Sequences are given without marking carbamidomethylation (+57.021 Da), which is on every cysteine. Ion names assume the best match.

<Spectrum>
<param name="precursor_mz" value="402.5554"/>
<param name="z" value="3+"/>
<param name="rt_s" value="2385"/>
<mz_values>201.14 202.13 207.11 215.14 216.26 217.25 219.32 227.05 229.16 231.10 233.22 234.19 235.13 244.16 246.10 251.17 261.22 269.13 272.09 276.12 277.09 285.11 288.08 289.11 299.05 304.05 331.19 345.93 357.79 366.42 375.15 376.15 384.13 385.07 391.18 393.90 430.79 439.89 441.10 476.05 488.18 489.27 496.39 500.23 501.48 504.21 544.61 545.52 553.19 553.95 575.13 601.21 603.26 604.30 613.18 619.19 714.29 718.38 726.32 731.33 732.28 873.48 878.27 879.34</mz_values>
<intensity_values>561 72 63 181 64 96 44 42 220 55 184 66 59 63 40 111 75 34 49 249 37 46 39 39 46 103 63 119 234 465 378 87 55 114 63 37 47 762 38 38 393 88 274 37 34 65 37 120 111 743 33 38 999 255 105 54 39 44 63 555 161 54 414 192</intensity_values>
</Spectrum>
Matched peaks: 215.14: b2 | 304.05: y2 | 366.42: y6++ | 375.15: y3 | 376.15: y3 M+1 | 439.89: y7++ | 488.18: y4 | 489.27: y4 M+1 | 496.39: y8++ | 553.95: y9++ | 603.26: y5 or b5 | 718.38: b6 | 731.33: y6 | 732.28: y6 M+1 | 878.27: y7 | 879.34: y7 M+1
Ranking: {"VDIFKDIAER": "almost certain, 99%"}
Modifications: none
Formula: C54H88N14O17
Error: -0.7 ppm
Explained intensity: 58%
Bond coverage: 7 of 9
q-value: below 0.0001
Organism: Bacillus subtilis
Observed mass: 1204.644 Da

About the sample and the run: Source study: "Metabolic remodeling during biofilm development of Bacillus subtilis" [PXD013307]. Source organism: Bacillus subtilis subsp. subtilis NCIB 3610 = ATCC 6051 = DSM 10. Sample details: strain: NCIB 3610; material: pellicle biofilm cells; time: 32 h. Digested with trypsin. Fragmentation method: HCD. Fragments were measured at unit resolution, so match them within 0.5 m/z.